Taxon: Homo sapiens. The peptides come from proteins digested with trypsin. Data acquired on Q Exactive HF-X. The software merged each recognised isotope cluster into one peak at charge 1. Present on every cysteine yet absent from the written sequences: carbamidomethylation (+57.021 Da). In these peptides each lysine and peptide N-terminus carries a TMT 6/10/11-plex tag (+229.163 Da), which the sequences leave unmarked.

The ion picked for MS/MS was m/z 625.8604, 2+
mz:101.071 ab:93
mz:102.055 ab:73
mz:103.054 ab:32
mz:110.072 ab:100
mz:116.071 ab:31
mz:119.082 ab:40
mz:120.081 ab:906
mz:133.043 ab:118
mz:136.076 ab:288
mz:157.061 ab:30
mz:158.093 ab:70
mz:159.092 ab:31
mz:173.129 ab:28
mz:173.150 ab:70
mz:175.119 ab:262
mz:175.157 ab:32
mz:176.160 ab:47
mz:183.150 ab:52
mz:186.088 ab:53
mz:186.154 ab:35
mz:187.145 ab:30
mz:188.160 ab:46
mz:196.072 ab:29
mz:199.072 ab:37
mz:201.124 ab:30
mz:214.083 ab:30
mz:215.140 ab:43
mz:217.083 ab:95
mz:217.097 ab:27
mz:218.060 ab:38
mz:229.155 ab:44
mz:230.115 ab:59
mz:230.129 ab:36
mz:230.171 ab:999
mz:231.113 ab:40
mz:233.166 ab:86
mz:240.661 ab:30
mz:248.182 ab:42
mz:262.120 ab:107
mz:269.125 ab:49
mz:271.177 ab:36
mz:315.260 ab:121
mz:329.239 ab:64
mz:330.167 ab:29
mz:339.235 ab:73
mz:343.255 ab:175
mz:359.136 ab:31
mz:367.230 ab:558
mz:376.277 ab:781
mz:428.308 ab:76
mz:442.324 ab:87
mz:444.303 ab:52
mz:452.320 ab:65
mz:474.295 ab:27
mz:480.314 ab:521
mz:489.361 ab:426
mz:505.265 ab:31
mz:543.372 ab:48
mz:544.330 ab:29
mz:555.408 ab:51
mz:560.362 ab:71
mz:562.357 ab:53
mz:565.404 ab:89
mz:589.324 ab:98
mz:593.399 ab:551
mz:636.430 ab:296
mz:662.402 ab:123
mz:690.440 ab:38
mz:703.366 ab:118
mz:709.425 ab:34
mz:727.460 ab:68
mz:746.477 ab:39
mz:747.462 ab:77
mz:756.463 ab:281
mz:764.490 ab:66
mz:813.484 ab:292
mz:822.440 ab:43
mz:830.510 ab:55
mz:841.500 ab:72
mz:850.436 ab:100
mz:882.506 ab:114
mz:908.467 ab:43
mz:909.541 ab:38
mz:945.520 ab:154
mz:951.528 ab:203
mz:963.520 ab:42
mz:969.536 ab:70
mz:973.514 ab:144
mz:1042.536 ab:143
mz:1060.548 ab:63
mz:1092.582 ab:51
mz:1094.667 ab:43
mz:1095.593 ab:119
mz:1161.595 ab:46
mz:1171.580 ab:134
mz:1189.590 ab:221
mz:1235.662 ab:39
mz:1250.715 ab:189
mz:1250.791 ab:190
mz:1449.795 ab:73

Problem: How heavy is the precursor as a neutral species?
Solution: That works out to 1249.706 Da: (m/z − 1.00728) × 2.

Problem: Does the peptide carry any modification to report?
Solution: No.

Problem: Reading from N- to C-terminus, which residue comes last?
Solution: Arginine, i.e. R.

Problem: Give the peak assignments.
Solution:
- y1, 175.119
- y5, 662.402
- y7, 908.467
- b1, 343.255
- b2, 474.295
- b3, 589.324
- b4, 703.366
- b5, 850.436
- b6, 963.520
- y1-NH3, 158.093
- y2-NH3, 271.177
- a1, 315.260
- a5, 822.440
- precursor, 1250.715
- Imm-F, 120.081
- cleaved tag, 230.171

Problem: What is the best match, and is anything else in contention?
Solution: LMDNFLIR [0.98]

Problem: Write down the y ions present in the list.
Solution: y1, y5 and y7.

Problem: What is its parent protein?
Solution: E3 ubiquitin-protein ligase RAD18 (RAD18, Q9NS91), residues 132 to 139.

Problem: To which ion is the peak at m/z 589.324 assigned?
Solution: The peak at m/z 589.324 is assigned to b3, which represents the first 3 residues (LMD), charge 1+.